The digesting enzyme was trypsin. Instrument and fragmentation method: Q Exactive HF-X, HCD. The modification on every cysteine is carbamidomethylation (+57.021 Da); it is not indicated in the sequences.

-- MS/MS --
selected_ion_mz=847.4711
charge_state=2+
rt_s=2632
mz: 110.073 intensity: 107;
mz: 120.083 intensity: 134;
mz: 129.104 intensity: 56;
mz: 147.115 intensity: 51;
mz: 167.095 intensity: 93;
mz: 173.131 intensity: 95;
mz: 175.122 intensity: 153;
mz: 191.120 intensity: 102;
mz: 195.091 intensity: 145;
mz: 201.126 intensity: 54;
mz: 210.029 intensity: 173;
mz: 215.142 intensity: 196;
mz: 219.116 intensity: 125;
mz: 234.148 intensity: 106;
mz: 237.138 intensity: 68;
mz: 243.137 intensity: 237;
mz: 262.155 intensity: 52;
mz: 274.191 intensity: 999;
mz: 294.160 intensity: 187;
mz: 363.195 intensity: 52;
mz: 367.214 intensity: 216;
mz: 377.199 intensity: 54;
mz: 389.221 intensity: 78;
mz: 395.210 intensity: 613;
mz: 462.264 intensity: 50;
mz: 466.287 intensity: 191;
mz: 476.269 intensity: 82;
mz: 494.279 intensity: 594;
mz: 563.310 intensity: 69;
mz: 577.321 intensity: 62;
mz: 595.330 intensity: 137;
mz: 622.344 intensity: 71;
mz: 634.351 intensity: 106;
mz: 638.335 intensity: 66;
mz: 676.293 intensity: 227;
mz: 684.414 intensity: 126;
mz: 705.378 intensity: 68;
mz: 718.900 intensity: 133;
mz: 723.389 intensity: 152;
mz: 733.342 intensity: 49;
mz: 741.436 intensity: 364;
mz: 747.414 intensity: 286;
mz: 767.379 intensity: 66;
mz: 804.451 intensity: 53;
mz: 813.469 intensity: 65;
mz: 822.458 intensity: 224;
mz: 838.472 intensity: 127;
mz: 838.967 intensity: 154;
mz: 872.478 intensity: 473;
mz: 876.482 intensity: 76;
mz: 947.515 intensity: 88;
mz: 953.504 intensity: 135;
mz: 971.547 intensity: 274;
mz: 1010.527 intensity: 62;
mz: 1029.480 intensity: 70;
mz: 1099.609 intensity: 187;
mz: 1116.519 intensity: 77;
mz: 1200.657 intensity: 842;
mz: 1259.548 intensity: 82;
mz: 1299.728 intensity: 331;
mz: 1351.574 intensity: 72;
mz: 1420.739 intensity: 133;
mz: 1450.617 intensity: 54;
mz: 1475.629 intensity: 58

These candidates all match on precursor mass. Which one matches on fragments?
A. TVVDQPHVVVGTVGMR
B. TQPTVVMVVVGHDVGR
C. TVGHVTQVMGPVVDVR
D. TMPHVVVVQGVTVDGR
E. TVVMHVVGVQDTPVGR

TVGHVTQVMGPVVDVR, candidate C.

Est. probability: 0.99
Annotation: 110.073: immonium H; 167.095: int GH-CO; 173.131: a2; 175.122: y1; 195.091: int GH; 201.126: b2; 237.138: int HV; 274.191: y2; 294.160: int VGH; 367.214: a4; 377.199: b4-H2O; 389.221: y3; 395.210: b4; 466.287: a5; 476.269: b5-H2O; 494.279: b5; 577.321: b6-H2O; 595.330: b6; 684.414: y6; 705.378: b7-H2O; 718.900: y13²⁺; 723.389: b7; 741.436: y7; 747.414: y14²⁺; 804.451: b8-H2O; 822.458: b8; 872.478: y8; 953.504: b9; 971.547: y9; 1010.527: b10; 1099.609: y10; 1200.657: y11; 1299.728: y12; 1420.739: b14